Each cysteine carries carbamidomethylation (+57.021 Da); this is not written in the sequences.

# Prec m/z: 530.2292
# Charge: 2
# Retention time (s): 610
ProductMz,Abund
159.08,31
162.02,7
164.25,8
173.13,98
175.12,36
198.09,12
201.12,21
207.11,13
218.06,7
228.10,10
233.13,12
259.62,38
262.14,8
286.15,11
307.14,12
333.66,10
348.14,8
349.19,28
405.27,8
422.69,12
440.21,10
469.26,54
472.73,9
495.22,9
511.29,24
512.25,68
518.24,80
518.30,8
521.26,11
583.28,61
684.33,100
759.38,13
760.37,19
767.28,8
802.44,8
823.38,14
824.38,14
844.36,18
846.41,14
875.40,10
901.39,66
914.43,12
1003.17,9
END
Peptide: ASGCTAYSSR
Reliability: very high
Modified residues: only the fixed ones
Matched intensity: 45%
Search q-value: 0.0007
Residues the ladder does not order: A1-S2
Assigned peaks: 159.08 [b2+], 175.12 [y1+], 198.09 [b3-H2O+], 218.06 [int GC], 333.66 [y6-H2O++], 349.19 [y3+], 422.69 [y7++], 495.22 [y4-NH3+], 512.25 [y4+], 583.28 [y5+], 684.33 [y6+], 844.36 [y7+], 901.39 [y8+]

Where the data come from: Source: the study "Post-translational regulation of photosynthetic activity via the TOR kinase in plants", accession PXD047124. The biological source of the sample is Nicotiana benthamiana. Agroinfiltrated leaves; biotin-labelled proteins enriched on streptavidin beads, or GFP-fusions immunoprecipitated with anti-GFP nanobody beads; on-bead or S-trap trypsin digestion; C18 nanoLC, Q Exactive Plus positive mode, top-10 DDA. Conditions of this sample: material: leaf. Digestion of the proteins employed trypsin. Tandem mass spectra were obtained by HCD.